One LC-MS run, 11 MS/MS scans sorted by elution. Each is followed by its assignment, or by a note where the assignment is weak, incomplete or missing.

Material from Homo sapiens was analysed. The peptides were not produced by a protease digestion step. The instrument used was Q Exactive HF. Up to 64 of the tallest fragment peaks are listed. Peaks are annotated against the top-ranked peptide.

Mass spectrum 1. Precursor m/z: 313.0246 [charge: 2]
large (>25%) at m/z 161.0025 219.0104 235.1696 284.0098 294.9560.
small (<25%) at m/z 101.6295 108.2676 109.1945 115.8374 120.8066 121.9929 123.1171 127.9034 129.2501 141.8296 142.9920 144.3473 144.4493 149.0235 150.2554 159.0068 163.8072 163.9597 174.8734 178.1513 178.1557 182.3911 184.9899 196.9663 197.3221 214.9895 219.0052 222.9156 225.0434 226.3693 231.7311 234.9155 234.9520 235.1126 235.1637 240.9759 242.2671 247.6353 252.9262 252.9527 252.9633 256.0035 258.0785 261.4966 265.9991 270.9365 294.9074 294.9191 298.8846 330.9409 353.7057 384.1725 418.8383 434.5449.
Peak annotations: none
Sequences that fit: unknown

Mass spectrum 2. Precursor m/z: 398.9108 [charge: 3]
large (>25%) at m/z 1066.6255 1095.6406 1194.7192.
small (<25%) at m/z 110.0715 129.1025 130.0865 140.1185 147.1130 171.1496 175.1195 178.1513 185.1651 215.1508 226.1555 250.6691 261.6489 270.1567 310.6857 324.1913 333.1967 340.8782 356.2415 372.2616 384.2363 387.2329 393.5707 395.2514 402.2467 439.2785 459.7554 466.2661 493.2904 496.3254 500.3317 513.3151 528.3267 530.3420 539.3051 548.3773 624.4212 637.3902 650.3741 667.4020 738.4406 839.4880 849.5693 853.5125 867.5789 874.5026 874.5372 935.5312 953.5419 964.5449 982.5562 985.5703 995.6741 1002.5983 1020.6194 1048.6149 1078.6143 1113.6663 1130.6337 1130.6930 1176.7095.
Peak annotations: 147.1130 = y1 +K | 530.3420 = y5 | 667.4020 = y6 +H | 738.4406 = y7 +A | 839.4880 = y8 +T | 356.2415 = b3 +RAK | 528.3267 = b5 +TA | 333.1967 = b6²⁺ +H | 935.5312 = b9 +GRG | 1048.6149 = b10 +L | 129.1025 = y1-H2O | 130.0865 = y1-NH3 | 513.3151 = y5-NH3 | 650.3741 = y6-NH3 | 439.2785 = b4-H2O | 324.1913 = b6-H2O²⁺ | 459.7554 = b9-NH3²⁺ | 500.3317 = a5 | 1020.6194 = a10 | 1194.7192 = precursor | 384.2363 = int. GRGL | 110.0715 = imm(H)
Sequences that fit:
1. RAKTAHGRGLK - firm

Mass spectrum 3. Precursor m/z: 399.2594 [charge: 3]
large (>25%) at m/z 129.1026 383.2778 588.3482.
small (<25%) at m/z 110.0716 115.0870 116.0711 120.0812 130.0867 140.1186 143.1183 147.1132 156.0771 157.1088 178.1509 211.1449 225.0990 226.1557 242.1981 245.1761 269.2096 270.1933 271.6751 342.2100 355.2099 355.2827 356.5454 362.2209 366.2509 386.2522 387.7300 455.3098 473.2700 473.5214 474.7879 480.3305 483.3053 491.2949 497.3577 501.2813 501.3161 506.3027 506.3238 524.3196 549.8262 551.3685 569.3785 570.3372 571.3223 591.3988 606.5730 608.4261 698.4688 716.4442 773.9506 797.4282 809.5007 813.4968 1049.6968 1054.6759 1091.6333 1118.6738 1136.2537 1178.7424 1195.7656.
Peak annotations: 491.2949 = y4 | 588.3482 = y5 +P | 716.4442 = y6 +K | 813.4968 = y7 +P | 270.1933 = b2 +RI | 383.2778 = b3 +L | 480.3305 = b4 +P | 608.4261 = b5 +K | 570.3372 = y5-H2O | 571.3223 = y5-NH3 | 366.2509 = b3-NH3 | 591.3988 = b5-NH3 | 242.1981 = a2 | 355.2827 = a3 | 1195.7656 = precursor | 211.1449 = int. LP | 226.1557 = int. PK | 355.2099 = int. PTR | 386.2522 = int. TRK | 483.3053 = int. KPTR
Sequences that fit:
1. RILPKPTRKS - good

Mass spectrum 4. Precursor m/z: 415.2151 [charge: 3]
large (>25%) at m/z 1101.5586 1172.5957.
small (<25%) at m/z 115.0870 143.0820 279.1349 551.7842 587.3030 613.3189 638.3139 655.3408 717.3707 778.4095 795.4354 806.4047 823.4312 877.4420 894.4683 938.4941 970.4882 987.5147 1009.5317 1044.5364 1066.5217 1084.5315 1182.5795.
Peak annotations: none
Sequences that fit: no confident match

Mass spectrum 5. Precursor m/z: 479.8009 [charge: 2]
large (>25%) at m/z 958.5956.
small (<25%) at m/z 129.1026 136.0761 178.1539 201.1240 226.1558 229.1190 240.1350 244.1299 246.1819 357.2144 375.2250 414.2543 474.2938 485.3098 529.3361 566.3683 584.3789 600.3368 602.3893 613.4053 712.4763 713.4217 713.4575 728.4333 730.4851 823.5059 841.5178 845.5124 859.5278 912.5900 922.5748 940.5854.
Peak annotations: 246.1819 = y2 +KV | 375.2250 = y3 +E | 474.2938 = y4 +V | 602.3893 = y5 +K | 730.4851 = y6 +K | 845.5124 = y7 +D | 229.1190 = b2 +LD | 357.2144 = b3 +K | 485.3098 = b4 +K | 584.3789 = b5 +V | 713.4217 = b6 +E | 841.5178 = b7 +K | 712.4763 = y6-H2O | 713.4575 = y6-NH3 | 414.2543 = y7-H2O²⁺ | 566.3683 = b5-H2O | 823.5059 = b7-H2O | 201.1240 = a2 | 958.5956 = precursor
Sequences that fit:
1. LDKKVEKV - firm

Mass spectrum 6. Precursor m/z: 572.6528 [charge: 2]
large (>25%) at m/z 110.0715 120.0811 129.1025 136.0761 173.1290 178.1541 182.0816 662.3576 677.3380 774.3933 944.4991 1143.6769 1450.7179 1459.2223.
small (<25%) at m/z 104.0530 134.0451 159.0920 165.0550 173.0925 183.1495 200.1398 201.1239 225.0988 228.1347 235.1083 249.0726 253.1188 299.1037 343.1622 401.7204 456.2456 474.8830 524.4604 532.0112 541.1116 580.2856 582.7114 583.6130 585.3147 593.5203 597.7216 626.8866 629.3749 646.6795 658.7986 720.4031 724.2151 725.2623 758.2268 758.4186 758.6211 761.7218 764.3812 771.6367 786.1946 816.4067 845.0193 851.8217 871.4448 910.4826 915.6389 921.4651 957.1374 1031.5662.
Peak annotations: none
Sequences that fit: no peptide assigned

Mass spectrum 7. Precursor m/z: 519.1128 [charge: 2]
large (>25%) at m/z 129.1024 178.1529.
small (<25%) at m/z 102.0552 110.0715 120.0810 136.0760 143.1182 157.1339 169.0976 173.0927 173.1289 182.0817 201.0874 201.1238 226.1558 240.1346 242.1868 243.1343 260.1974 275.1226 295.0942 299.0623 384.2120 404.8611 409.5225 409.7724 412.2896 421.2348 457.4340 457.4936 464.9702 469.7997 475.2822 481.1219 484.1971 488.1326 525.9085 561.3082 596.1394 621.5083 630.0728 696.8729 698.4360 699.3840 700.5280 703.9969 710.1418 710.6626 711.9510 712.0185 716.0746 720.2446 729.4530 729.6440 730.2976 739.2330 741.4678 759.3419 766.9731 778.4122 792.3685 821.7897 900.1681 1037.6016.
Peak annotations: none
Sequences that fit: no peptide assigned

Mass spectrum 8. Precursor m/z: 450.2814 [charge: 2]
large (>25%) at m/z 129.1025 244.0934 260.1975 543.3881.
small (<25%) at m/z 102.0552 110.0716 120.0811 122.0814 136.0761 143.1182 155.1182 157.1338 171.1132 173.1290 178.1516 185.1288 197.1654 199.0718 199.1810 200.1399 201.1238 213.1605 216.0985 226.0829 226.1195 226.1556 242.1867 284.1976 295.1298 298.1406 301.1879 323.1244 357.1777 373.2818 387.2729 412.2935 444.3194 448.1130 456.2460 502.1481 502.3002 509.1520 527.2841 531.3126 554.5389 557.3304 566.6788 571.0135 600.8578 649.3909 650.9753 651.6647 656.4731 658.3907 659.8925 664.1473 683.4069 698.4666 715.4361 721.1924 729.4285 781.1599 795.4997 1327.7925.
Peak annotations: 260.1975 = y2 +KI | 373.2818 = y3 +I | 444.3194 = y4 +A | 543.3881 = y5 +V | 656.4731 = y6 +I | 244.0934 = b2 +NE | 357.1777 = b3 +I | 456.2460 = b4 +V | 527.2841 = b5 +A | 242.1867 = y2-H2O | 226.0829 = b2-H2O | 216.0985 = a2 | 284.1976 = int. IVA | 412.2935 = int. VAIK | 102.0552 = imm(E)
Sequences that fit:
1. NEIVAIKI - fair
2. NELVALKI - speculative

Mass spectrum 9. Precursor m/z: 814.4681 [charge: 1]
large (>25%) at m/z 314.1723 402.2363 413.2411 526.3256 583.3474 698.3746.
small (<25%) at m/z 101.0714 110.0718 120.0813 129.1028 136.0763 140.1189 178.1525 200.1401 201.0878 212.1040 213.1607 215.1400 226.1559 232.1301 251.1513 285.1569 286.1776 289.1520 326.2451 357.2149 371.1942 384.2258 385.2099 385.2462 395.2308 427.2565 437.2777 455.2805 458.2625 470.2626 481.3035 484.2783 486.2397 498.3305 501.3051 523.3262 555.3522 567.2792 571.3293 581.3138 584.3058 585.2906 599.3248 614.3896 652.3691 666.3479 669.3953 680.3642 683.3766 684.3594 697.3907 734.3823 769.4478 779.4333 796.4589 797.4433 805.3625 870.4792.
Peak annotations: 232.1301 = y2 +NV | 289.1520 = y3 +G | 402.2363 = y4 +L | 501.3051 = y5 +V | 614.3896 = y6 +I | 201.0878 = b2 +AE | 314.1723 = b3 +I | 413.2411 = b4 +V | 526.3256 = b5 +L | 583.3474 = b6 +G | 697.3907 = b7 +N | 384.2258 = y4-H2O | 385.2099 = y4-NH3 | 484.2783 = y5-NH3 | 395.2308 = b4-H2O | 680.3642 = b7-NH3 | 286.1776 = a3 | 385.2462 = a4 | 498.3305 = a5 | 555.3522 = a6 | 669.3953 = a7 | 796.4589 = precursor-H2O | 797.4433 = precursor-NH3 | 213.1607 = int. IV | 285.1569 = int. LGN | 326.2451 = int. IVL
Sequences that fit:
1. AEIVLGNV - firm

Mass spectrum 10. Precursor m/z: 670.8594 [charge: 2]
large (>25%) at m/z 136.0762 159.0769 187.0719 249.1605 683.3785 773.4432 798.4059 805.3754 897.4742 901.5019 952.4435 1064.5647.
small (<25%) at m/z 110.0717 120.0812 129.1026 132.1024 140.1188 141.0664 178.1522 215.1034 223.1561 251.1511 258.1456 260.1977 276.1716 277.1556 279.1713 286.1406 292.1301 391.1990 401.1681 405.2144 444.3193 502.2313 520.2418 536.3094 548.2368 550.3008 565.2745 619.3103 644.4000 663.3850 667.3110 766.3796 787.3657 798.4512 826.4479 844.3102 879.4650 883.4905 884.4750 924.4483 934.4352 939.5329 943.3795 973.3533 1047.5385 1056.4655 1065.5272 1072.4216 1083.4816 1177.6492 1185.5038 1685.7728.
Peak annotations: 260.1977 = y2 +LK | 444.3193 = y4 +AL | 644.4000 = y6 +AE | 773.4432 = y7 +E | 901.5019 = y8 +Q | 1064.5647 = y9 +Y | 1177.6492 = y10 +L | 277.1556 = b2 +YL | 129.1026 = y1-H2O | 883.4905 = y8-H2O | 884.4750 = y8-NH3 | 1047.5385 = y9-NH3 | 249.1605 = a2 | 401.1681 = int. EAEA | 405.2144 = int. LYQ | 136.0762 = imm(Y)
Sequences that fit:
1. YLYQEAEALLK - firm

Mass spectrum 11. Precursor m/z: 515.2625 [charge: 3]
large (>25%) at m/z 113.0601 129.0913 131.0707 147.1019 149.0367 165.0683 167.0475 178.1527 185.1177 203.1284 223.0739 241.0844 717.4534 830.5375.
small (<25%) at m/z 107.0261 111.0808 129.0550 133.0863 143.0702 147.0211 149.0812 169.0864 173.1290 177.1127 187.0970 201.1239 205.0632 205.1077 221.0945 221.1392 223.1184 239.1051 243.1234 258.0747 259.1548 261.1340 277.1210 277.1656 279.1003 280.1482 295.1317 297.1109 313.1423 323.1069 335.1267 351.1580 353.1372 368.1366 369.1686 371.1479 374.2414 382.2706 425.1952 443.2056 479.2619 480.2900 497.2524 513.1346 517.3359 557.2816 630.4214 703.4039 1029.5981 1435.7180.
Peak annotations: none
Sequences that fit: unidentified